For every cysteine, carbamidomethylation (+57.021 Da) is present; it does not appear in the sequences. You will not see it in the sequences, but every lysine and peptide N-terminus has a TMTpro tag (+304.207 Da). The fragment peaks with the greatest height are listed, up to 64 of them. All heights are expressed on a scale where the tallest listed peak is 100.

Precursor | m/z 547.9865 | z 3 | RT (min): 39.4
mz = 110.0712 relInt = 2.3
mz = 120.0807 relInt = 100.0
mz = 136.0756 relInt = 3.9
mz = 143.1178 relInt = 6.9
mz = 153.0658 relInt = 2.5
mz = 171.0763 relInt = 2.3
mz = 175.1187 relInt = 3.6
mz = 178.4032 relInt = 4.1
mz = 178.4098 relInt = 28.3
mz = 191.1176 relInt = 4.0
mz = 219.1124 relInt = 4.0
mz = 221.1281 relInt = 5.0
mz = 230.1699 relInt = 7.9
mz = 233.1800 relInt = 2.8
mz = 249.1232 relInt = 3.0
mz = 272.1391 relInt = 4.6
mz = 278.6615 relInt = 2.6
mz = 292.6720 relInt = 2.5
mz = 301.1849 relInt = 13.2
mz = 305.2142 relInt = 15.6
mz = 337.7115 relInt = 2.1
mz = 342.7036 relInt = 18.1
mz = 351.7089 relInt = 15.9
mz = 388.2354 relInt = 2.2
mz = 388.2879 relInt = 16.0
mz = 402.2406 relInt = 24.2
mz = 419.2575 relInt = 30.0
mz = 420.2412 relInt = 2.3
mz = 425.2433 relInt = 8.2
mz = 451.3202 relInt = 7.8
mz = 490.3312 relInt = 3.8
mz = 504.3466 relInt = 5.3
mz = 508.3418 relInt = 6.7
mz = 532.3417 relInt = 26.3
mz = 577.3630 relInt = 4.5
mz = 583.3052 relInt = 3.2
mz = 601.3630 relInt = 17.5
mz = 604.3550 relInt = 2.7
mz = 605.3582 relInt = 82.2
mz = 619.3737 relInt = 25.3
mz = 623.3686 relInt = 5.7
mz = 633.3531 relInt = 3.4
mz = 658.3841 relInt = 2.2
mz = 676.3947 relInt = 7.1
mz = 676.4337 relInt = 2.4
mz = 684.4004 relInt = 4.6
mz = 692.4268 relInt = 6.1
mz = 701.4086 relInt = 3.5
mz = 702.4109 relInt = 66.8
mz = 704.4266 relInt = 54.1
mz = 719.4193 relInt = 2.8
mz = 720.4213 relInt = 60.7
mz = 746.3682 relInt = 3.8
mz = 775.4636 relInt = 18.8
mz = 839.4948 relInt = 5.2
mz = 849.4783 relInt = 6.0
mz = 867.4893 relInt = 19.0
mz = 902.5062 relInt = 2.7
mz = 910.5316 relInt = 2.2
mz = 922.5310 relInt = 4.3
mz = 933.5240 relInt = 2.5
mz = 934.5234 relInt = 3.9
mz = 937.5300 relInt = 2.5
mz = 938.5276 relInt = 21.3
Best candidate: NLSTFAVD(-18.01)GK, 0.90
Mods: dehydration on D8 | Formula: C62[13C]14H122N14[15N]4O21 | Monoisotopic mass: 1640.9383 Da | Bond coverage: 9 of 9 | Protein's organism: Homo sapiens | Order taken from the database: none
Annotation:
120.0807 F immonium
191.1176 internal FA-CO
219.1124 internal FA
221.1281 internal TF-CO
249.1232 internal TF
305.2142 intact tag
388.2354 y5^2
419.2575 b1
451.3202 y1
490.3312 y2-H2O
504.3466 a2
508.3418 y2
532.3417 b2
601.3630 b3-H2O
605.3582 y3
619.3737 b3
692.4268 a4
702.4109 b4-H2O
704.4266 y4
720.4213 b4
775.4636 y5
839.4948 a5
849.4783 b5-H2O
867.4893 b5
910.5316 a6
922.5310 y6
938.5276 b6

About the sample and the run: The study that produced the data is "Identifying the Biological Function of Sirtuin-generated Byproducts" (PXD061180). Organism(s): Homo sapiens. Sample details: strain: HCT116; material: cell lysate; extract: soluble fraction after 48-58 °C heat gradient; multiplexed treatments: water control, O-acetyl-ADP-ribose, ADP-ribose, nicotinamide, NAD, AMP (1 mM each). Enzyme used for proteolysis: trypsin. Note that the data were acquired on Orbitrap Fusion Lumos with HCD fragmentation.